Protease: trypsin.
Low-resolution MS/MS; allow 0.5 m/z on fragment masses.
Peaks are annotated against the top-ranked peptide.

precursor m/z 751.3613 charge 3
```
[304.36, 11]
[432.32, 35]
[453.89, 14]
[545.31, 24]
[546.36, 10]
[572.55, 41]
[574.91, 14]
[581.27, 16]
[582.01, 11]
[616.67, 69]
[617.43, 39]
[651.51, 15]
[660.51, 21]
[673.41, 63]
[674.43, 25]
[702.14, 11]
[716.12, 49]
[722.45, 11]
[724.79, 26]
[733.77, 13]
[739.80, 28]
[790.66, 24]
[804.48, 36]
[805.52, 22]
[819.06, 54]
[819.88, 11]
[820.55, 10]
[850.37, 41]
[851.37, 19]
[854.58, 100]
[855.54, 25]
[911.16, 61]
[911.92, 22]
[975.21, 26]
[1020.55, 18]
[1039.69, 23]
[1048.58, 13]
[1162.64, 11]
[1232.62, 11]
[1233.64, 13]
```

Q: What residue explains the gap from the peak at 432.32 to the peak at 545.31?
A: A residue mass of 113.08, that of leucine or isoleucine (L/I), matches the observed gap of 112.99.

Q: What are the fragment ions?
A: 304.36 y(2), 432.32 y(3), 545.31 y(4), 673.41 y(6), 804.48 y(7), 1020.55 y(9), 702.14 y(13)++, 722.45 b(7), 850.37 b(8), 1048.58 b(10), 581.27 b(11)++, 1232.62 b(12), 616.67 b(12)++, 660.51 b(13)++, 724.79 b(14)++, 790.66 b(15)++, 819.06 b(16)++, 854.58 b(17)++, 911.16 b(18)++, 975.21 b(19)++, 1039.69 b(20)++, 572.55 b(11)-H2O++, 651.51 b(13)-H2O++, 716.12 b(14)-H2O++, 674.43 y(6) isotope, 805.52 y(7) isotope, 851.37 b(8) isotope

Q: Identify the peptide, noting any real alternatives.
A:
1) M[Oxidation]PSAVGYQPTLASEMGALQER, probability 99%

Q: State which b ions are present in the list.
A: b7, b8, b10, b11, b12, b13, b14, b15, b16, b17, b18, b19 and b20.